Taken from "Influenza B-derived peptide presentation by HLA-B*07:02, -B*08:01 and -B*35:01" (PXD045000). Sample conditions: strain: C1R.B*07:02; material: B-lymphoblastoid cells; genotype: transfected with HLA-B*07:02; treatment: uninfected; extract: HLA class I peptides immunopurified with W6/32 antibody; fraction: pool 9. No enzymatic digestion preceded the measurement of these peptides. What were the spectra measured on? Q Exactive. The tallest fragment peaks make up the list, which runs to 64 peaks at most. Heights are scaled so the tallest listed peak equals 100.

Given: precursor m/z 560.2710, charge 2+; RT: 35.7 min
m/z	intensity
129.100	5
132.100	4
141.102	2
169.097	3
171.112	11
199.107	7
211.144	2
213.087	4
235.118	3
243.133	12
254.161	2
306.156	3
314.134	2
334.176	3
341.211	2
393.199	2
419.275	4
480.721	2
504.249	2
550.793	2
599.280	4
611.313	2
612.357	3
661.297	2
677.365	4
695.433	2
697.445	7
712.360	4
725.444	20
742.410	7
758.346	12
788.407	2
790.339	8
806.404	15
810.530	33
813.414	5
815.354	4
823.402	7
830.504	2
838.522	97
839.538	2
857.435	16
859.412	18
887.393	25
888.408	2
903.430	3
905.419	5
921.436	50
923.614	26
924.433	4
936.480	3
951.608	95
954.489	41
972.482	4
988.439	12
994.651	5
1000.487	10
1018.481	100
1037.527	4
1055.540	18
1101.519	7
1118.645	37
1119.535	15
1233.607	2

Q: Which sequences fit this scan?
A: TPDERIM[+15.9949]EL (firm, 99%)

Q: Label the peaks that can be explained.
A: 132.100 = y1 | 171.112 = a2 | 199.107 = b2 | 243.133 = y2-H2O | 314.134 = b3 | 599.280 = b5 | 611.313 = internal PDERI | 677.365 = y5 | 712.360 = b6 | 742.410 = y6-CH4SO | 758.346 = internal PDERIM[+15.9949] | 788.407 = y6-H2O | 806.404 = y6 | 857.435 = y7-CH4SO | 903.430 = y7-H2O | 921.436 = y7 | 924.433 = b8-CH4SO | 954.489 = y8-CH4SO | 988.439 = b8 | 1000.487 = y8-H2O | 1018.481 = y8 | 1119.535 = prec